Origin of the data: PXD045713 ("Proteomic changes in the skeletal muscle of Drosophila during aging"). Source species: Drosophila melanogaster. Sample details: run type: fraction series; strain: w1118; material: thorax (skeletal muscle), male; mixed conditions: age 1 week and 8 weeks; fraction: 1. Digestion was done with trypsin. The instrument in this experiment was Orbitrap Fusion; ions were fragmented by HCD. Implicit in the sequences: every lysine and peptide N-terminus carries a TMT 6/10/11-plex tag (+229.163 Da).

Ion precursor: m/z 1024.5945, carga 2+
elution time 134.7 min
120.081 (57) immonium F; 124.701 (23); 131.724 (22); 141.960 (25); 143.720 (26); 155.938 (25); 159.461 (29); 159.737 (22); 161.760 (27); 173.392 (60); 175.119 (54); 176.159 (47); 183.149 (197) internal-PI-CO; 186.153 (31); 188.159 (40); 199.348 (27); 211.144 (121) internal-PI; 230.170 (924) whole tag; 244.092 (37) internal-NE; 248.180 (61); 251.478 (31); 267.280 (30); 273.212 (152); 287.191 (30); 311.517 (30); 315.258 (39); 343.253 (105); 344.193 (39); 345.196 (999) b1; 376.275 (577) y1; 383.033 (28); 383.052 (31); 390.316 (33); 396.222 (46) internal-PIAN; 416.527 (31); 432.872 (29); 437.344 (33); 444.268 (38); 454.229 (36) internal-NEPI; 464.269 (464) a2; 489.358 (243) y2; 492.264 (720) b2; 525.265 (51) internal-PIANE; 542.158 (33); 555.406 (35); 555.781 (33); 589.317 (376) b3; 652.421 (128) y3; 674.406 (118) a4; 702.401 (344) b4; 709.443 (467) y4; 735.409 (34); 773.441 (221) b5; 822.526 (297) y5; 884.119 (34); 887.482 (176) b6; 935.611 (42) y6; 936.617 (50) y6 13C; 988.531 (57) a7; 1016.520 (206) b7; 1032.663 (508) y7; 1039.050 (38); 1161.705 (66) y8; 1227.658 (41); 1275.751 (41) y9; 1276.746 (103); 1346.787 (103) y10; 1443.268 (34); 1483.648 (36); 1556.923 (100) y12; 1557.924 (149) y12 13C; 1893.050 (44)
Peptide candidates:
  DFPIANEPILGYLK 0.99
Formula: C92[13C]8H156N18[15N]2O25
Theoretical neutral mass: 2047.1760 Da
Mass error: -0.7 ppm
Cleavages seen: 13 of 13
Source protein: Multifunctional fusion protein (P5CDh1, Q8T3P0)
Protein positions: 38-51
Species: Drosophila melanogaster
Precursor neutral mass: 2047.174 Da
Stretches of unproven order: none